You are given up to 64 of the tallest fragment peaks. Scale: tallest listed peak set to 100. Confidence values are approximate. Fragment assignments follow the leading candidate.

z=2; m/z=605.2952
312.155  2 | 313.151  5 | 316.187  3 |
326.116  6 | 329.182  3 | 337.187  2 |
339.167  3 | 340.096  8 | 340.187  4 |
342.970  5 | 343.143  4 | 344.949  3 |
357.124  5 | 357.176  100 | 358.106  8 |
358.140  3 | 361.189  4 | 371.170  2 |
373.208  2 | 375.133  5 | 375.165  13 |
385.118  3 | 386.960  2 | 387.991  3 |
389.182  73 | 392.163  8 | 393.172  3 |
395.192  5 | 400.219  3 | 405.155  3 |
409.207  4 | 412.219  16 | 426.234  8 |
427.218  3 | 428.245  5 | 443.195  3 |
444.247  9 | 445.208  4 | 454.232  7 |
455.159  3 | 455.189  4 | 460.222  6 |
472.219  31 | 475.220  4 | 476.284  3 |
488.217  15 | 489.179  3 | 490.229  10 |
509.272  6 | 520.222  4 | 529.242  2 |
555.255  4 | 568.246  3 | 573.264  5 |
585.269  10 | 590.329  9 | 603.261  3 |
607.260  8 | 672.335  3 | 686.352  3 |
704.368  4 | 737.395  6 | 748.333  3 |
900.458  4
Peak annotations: {"316.187": "y3-H2O", "329.182": "a3", "339.167": "b3-H2O", "343.143": "int(NMP)", "357.124": "int(ENM-H2O)", "357.176": "b3", "375.133": "int(ENM)", "389.182": "int(PYQ)", "392.163": "int(MPY)", "444.247": "y4-H2O", "460.222": "a4", "488.217": "b4", "490.229": "int(PYQT)", "520.222": "int(MPYQ)", "568.246": "b5-NH3", "585.269": "b5", "704.368": "y6-H2O", "748.333": "b6"}
Peptide: IENMPYQTTL (confidence 0.40)
Precursor neutral mass: 1208.576 Da

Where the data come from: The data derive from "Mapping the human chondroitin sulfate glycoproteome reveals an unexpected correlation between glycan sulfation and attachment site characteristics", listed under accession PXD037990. Conditions of this sample: organism: Homo sapiens; material: urine; clinical group: healthy; extract: strong anion exchange enriched chondroitin sulfate glycopeptides. The proteins had been digested by trypsin. Which instrument and fragmentation? Orbitrap Fusion and HCD.